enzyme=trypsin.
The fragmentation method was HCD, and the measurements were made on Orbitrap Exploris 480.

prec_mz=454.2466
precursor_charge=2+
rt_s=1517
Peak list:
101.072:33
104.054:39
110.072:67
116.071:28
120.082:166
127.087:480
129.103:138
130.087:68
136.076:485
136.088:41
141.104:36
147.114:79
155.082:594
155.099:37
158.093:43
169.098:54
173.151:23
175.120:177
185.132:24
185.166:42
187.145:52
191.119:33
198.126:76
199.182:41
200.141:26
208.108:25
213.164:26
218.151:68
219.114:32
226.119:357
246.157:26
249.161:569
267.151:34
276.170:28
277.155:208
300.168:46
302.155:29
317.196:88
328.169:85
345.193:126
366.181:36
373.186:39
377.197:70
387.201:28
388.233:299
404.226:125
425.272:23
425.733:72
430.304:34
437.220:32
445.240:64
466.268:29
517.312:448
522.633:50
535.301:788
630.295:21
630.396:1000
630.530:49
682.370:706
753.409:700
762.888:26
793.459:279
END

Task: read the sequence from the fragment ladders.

At charge 2+, a precursor m/z of 454.2466 gives a neutral mass of 906.479 Da.

y series, C-terminal residue first, counted from water plus a proton (19.018):
y1 175.120: +156.102 = R
y2 246.157: +71.037 = A
y3 317.196: +71.039 = A
y4 388.233: +71.037 = A
y5 535.301: +147.068 = F
y6 682.370: +147.069 = F
y7 753.409: +71.039 = A
Remainder from the last y ion to MH+: 154.08 = possibly G + P

b-ion series, N-terminus onward, starting at 1.007 (a proton):
b2 155.082: +154.075 = possibly G + P
b3 226.119: +71.037 = A
b4 373.186: +147.067 = F

These steps get as far as [154.075 Da]AFFAAAR, leaving the gaps open.

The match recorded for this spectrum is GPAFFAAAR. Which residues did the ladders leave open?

154.075 = GP (calculated 154.074)
The peptide's calculated mass is 906.471 Da.

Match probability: 0.99
Fragment matches: immonium F (120.08) | a2 (127.09) | int PA-CO (141.10) | b2 (155.08) | y1-NH3 (158.09) | int PA (169.10) | y1 (175.12) | int AF-CO (191.12) | a3 (198.13) | b3-H2O (208.11) | int AF (219.11) | b3 (226.12) | y2 (246.16) | y3-NH3 (300.17) | y3 (317.20) | a4 (345.19) | int AFF (366.18) | b4 (373.19) | y4 (388.23) | y8++ (425.73) | int AFFA (437.22) | parent-H2O++ (445.24) | y5 (535.30) | y6 (682.37) | y7 (753.41)